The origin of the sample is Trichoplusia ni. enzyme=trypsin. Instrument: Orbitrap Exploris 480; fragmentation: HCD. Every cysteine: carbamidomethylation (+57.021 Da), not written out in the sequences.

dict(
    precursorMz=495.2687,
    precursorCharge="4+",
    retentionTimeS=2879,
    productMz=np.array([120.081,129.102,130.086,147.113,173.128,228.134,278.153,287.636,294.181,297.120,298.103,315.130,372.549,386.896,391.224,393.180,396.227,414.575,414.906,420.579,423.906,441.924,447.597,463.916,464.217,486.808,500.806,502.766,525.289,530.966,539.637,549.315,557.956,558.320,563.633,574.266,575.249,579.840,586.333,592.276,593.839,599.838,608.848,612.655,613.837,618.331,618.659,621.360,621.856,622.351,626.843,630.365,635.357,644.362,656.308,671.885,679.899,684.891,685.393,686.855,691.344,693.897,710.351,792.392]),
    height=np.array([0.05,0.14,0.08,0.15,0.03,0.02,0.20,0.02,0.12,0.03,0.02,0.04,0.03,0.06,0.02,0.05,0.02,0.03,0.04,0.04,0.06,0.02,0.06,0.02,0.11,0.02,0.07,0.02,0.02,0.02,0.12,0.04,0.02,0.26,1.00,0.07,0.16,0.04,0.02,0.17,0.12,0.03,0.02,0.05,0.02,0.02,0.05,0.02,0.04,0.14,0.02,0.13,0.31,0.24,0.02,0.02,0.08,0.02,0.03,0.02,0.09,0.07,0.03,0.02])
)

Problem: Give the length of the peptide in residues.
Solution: 17 amino acid residues.

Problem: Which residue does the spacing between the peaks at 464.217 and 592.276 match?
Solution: The two peaks differ by 128.059; this matches glutamine (Q), residue mass 128.059.

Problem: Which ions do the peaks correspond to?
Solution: y1 +K 147.113, y2 +M 278.153, y3 +D 393.180, y4 +A 464.217, y5 +Q 592.276, y6 +V 691.344, y7 +T 792.392, b8 2+ 500.806, b9 2+ +D 558.320, b9 3+ 372.549, b10 2+ +A 593.839, b10 3+ 396.227, b11 2+ +T 644.362, b12 2+ +V 693.897, y1-H2O 129.102, y1-NH3 130.086, y5-H2O 574.266, y5-NH3 575.249, y5-H2O 2+ 287.636, b9-H2O 2+ 549.315, b11-H2O 2+ 635.357, b12-H2O 2+ 684.891, int. VQ 228.134, int. QAD 315.130, immonium F 120.081, b12-H2O 2+ M+1 685.393

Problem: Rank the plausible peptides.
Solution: RLIGRKFEDATVQADMK
Match probability: 0.99
Not ruled out: none close

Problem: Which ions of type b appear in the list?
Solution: b8, b9, b10, b11 and b12.

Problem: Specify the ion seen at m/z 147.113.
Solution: What appears at m/z 147.113 is y1, namely the last residue (K), charge 1+.